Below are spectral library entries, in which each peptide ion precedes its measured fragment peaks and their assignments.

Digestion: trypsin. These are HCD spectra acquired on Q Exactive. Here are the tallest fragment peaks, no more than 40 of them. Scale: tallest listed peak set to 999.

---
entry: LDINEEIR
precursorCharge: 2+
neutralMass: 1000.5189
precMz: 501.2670
mz_values: [102.055, 110.071, 120.080, 129.102, 130.086, 136.075, 143.117, 147.112, 157.096, 157.133, 158.092, 171.112, 171.148, 173.128, 175.119, 180.062, 183.112, 183.148, 187.071, 201.122, 216.134, 218.149, 219.147, 229.117, 234.144, 244.092, 271.175, 288.202, 349.169, 360.221, 373.134, 417.242, 420.209, 519.272, 546.286, 643.304, 660.328, 666.342, 773.413, 888.441]
intensity_values: [90, 169, 999, 296, 92, 70, 80, 168, 60, 50, 57, 94, 50, 81, 294, 56, 242, 48, 102, 370, 65, 50, 47, 250, 340, 62, 62, 260, 73, 65, 57, 131, 116, 99, 135, 112, 432, 51, 368, 244]
ion: ["immonium E", null, null, null, null, null, null, null, null, null, "y1-NH3+", null, null, null, "y1+", null, null, null, null, "a2+", null, null, null, "b2+", null, "int(NE)", "y2-NH3+", "y2+", null, null, "int(NEE)", "y3+", null, null, "y4+", "y5-NH3+", "y5+", null, "y6+", "y7+"]
Match confidence: 99%